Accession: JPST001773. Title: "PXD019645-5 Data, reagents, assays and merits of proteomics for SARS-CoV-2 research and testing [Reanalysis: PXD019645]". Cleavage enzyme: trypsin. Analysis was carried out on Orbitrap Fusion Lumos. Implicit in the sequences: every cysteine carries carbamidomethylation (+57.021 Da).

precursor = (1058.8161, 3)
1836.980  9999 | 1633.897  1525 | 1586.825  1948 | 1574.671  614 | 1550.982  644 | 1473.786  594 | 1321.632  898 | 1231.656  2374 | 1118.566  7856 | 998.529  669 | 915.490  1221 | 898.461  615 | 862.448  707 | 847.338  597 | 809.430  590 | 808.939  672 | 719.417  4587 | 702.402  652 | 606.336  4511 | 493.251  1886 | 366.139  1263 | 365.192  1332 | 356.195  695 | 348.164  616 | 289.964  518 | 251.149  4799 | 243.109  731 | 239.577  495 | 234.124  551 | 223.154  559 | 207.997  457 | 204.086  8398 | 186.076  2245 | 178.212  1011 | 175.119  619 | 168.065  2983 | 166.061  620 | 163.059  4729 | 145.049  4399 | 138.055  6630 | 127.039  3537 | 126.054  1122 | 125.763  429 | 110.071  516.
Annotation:
110.071,Imm-H
138.055,oxonium HexNAc fragment
168.065,oxonium HexNAc-2H2O
175.119,y1+
186.076,oxonium HexNAc-H2O
204.086,oxonium HexNAc
223.154,a2+
243.109,int. NQ
251.149,b2+
348.164,b3-NH3+
356.195,int. NQL
365.192,b3+
366.139,oxonium HexHexNAc
493.251,b4+
606.336,b5+
719.417,b6+
898.461,y8-NH3+
915.490,y8+
1633.897,Y0+
1836.980,Y1+
Proposed sequence: LHNQLLPN[+1540.5285]VTTVER
P(correct): 0.90
Molecular formula: C129H216N24O67; Calculated mass: 3173.4233 Da; Precursor mass error: +1.0 ppm; Explained intensity: 60%; Backbone bonds with an ion: 6 of 13